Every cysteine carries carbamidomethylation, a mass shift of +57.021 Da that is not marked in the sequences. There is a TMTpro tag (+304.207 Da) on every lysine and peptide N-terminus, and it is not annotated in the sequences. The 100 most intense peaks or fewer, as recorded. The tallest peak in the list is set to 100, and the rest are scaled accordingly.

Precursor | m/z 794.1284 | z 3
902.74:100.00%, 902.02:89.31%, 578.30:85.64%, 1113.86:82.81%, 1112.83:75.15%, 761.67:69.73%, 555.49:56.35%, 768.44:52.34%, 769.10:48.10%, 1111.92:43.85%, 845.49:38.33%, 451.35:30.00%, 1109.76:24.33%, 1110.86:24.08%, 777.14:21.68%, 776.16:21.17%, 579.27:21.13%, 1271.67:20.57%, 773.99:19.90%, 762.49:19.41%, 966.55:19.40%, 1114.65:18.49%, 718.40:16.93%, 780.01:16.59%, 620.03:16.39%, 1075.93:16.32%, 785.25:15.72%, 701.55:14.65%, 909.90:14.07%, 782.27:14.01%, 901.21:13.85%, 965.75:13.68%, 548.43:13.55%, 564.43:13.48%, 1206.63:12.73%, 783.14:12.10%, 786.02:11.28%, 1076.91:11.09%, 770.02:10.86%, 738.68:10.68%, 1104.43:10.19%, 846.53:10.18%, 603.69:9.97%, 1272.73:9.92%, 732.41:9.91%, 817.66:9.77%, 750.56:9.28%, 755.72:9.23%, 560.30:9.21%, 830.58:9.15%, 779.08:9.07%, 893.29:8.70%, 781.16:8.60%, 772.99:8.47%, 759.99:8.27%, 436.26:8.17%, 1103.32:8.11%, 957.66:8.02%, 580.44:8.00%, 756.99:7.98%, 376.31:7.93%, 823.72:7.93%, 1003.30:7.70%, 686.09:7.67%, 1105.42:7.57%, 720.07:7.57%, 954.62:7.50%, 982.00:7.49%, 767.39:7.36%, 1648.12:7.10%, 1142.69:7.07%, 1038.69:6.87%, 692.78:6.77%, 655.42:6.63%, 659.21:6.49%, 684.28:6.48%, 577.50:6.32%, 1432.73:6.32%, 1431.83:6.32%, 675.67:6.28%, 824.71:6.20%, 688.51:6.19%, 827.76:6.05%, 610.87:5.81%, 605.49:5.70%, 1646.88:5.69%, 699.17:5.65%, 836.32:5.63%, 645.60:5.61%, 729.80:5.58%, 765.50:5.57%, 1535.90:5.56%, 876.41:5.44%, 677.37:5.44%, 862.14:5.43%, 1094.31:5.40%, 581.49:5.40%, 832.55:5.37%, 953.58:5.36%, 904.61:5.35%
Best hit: ASDPGLPAEEPKEK (confidence 99%)
Modifications: only the fixed ones; Molecular formula: C87[13C]21H177N19[15N]6O33; Error: +7.0 ppm; Intensity explained: 32%; Bonds covered: 9 of 13; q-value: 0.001; Protein match: Multifunctional protein CAD (CAD, P27708); Taxon: Homo sapiens; Residues whose order the peaks leave open: S2-D3, P4-G5, A8-E9, P11-K12
Annotated peaks:
y11++	902.02
b3	578.30
y4++	555.49
y8++	768.44
b6	845.49
y1	451.35
y4	1109.76
b3 isotope	579.27
b10	1271.67
y5++	620.03
b12++	901.21
b13++	965.75
b6 isotope	846.53
b10 isotope	1272.73
b5	732.41
b3-H2O	560.30
b1	376.31
y13++	1003.30
y7++	720.07
b9	1142.69
y8	1535.90

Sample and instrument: The sample was obtained from Homo sapiens. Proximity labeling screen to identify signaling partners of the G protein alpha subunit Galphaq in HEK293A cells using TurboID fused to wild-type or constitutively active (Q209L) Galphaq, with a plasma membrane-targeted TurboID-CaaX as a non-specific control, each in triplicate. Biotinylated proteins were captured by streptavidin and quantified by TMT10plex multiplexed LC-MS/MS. The sample: strain: HEK293A; material: cells; extract: streptavidin pulldown of biotinylated proteins; multiplexed conditions: Galphaq(Q209L)-TurboID, Galphaq(wild type)-TurboID, TurboID-CaaX control. Cleavage enzyme: trypsin. Instrument = Orbitrap Fusion; fragmentation = CID. Expect fragment mass errors of up to 0.5 m/z.